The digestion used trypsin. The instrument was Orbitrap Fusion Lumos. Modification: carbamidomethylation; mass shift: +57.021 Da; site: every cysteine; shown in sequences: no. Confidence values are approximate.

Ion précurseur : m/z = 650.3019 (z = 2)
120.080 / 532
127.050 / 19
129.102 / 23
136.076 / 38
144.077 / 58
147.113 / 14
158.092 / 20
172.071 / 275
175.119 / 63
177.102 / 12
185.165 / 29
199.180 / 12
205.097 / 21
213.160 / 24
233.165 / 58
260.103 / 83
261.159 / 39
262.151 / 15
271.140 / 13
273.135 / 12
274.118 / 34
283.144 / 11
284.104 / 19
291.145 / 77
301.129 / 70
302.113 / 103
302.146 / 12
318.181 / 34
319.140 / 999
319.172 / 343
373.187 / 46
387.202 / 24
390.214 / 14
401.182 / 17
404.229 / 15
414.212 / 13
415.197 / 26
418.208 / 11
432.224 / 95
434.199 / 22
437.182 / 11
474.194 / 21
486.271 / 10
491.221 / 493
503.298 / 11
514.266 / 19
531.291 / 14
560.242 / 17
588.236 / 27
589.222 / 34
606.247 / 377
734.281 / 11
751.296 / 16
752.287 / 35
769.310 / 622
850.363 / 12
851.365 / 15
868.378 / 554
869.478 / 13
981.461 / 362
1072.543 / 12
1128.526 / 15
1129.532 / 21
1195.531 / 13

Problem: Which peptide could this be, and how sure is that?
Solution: NGFIVYN(deam)GDGSR (confidence 0.99)

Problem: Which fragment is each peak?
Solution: {"y1+": 175.119, "y2+": 262.151, "y3+": 319.172, "y4+": 434.199, "y5+": 491.221, "y6+": 606.247, "y7+": 769.310, "y8+": 868.378, "y9+": 981.461, "y10+": 1128.526, "b2+": 172.071, "b3+": 319.140, "b4+": 432.224, "b5+": 531.291, "y1-NH3+": 158.092, "y3-NH3+": 302.146, "y5-NH3+": 474.194, "y6-H2O+": 588.236, "y6-NH3+": 589.222, "y7-H2O+": 751.296, "y7-NH3+": 752.287, "y8-H2O+": 850.363, "b3-H2O+": 301.129, "b3-NH3+": 302.113, "b4-H2O+": 414.212, "b4-NH3+": 415.197, "b5-NH3+": 514.266, "a2+": 144.077, "a3+": 291.145, "a4+": 404.229, "a5+": 503.298, "internal-GF-CO": 177.102, "internal-IV-CO": 185.165, "internal-GF": 205.097, "internal-IV": 213.160, "internal-FI-CO": 233.165, "internal-FI": 261.159, "internal-GFI": 318.181, "immonium F": 120.080, "immonium Y": 136.076, "y10+ M+1": 1129.532}

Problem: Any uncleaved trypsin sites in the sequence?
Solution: The peptide contains none.

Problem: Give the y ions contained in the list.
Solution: y1, y2, y3, y4, y5, y6, y7, y8, y9 and y10.

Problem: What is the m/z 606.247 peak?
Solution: The peak at m/z 606.247 is assigned to y6+, which represents the last 6 residues (NGDGSR), charge 1+.

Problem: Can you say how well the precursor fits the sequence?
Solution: The calculated m/z comes out at 650.3018, for an error of +0.1 ppm.